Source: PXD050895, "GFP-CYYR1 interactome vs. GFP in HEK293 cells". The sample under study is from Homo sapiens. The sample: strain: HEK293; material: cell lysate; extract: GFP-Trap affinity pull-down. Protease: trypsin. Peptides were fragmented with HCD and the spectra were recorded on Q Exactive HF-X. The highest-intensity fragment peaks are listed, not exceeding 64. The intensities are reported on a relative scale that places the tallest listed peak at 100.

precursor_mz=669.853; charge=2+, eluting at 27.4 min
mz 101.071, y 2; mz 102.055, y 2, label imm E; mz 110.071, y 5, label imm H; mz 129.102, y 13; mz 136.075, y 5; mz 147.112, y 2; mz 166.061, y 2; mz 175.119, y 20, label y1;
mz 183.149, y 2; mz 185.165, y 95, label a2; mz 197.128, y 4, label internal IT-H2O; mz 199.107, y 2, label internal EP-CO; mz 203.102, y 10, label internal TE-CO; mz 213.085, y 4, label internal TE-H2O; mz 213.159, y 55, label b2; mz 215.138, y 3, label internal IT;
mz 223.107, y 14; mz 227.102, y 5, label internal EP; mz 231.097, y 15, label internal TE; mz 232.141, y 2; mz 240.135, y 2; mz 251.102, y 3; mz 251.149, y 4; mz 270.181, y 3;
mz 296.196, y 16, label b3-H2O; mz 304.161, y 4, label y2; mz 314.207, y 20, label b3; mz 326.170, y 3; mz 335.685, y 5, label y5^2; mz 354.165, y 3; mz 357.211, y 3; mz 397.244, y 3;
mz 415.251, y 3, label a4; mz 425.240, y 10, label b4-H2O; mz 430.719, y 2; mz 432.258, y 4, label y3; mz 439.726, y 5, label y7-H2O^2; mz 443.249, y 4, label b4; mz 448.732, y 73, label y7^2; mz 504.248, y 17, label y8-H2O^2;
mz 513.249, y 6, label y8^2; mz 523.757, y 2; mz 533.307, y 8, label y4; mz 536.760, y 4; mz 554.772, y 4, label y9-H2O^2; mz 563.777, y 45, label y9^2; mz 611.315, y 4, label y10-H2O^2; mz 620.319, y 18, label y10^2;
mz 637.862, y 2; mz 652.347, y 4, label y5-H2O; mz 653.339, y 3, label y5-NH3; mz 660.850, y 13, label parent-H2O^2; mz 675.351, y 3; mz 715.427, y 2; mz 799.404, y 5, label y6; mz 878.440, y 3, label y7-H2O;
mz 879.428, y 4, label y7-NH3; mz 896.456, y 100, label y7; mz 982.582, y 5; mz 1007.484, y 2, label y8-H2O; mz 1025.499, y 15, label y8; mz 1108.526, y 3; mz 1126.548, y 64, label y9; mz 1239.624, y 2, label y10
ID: VITEPEHTKER [firm, 99%]
Elemental formula: C57H95N17O20 | Monoisotopic mass: 1337.6939 Da | Matched intensity: 89% | Protein match: Protein RCC2 (RCC2, Q9P258) | Organism: Homo sapiens | Neutral mass: 1337.691 Da | Specificity: one end was not made by the enzyme | Stretches of unproven order: none